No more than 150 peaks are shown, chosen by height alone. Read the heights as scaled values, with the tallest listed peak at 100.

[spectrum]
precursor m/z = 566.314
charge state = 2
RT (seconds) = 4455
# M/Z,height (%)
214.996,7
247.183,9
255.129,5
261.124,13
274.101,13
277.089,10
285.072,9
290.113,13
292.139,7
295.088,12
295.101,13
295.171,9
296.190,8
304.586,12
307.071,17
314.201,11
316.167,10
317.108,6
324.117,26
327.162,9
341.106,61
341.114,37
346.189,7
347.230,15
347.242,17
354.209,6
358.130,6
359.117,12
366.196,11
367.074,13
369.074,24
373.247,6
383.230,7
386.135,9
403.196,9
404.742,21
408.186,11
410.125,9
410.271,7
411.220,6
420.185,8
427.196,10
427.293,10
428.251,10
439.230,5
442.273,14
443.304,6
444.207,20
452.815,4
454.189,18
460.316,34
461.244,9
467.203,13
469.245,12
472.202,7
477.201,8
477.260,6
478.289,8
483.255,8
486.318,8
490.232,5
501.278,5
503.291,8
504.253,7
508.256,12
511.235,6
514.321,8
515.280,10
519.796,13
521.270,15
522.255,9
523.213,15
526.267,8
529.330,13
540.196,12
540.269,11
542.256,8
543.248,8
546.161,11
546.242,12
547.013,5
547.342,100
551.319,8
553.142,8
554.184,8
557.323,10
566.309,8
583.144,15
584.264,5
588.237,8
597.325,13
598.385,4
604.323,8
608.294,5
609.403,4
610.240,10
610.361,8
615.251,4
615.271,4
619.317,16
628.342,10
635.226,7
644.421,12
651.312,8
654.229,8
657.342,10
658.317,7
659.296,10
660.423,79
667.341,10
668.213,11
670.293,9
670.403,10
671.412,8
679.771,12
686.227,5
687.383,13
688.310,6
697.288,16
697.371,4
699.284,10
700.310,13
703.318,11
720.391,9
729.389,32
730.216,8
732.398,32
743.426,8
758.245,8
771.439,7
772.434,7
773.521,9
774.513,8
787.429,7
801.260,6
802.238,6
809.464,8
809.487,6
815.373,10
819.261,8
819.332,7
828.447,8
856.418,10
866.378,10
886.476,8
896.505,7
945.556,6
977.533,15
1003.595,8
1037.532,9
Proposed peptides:
  EGGDLLSILSK [very high, 99%]
Modifications: none
Molecular formula: C49H86N12O18
Backbone bonds with an ion: 6 of 10
Order not fixed by the main ion series: E1-G2, G3-D4, L9-K11
Annotation: 547.342 is y5+; 660.423 is y6+; 341.106 is b4-H2O+; 460.316 is y4+; 444.207 is a5+; 454.189 is b5-H2O+; 347.230 is y3+; 529.330 is y5-H2O+; 359.117 is b4+; 427.293 is internal LLSI; 773.521 is y7+; 472.202 is b5+; 945.556 is y9+

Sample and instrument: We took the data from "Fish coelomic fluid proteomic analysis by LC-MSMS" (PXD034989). The protein sample was treated with trypsin for digestion. Instrument: timsTOF Pro.